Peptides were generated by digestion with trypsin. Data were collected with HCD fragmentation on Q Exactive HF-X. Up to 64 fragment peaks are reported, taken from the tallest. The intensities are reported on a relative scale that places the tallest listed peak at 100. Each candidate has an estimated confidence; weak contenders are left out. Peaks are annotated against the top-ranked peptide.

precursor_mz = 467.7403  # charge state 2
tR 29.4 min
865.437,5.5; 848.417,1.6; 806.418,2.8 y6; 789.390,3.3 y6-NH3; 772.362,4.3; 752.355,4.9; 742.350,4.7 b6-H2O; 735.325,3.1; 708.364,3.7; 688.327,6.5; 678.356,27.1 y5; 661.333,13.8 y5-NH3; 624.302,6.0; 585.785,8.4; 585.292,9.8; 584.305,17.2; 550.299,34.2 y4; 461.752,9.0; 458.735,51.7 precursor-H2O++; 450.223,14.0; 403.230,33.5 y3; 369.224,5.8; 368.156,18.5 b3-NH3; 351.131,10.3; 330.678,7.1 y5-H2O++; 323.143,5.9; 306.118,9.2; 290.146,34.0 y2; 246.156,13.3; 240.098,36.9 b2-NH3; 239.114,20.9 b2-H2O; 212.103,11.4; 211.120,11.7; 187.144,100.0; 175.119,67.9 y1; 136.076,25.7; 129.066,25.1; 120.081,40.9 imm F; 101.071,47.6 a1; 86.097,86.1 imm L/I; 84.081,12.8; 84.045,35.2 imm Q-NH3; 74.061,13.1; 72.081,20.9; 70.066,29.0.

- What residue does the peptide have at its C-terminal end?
  Arginine, R.

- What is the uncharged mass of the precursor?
  933.466 Da, from (m/z − 1.00728) × 2.

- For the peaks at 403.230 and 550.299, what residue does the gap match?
  Spacing 147.069 -> phenylalanine (F), residue mass 147.068.

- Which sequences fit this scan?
  QQQFLDR (99%)

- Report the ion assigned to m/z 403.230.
  The signal at m/z 403.230 corresponds to y3, namely the last 3 residues (LDR), charge 1+.

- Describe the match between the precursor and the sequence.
  The theoretical m/z is 467.7407, which gives an error of -0.8 ppm.

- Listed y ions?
  y1, y2, y3, y4, y5 and y6.

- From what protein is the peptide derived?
  Transcription factor 20 (Tcf20, Q9EPQ8), residues 1153 to 1159.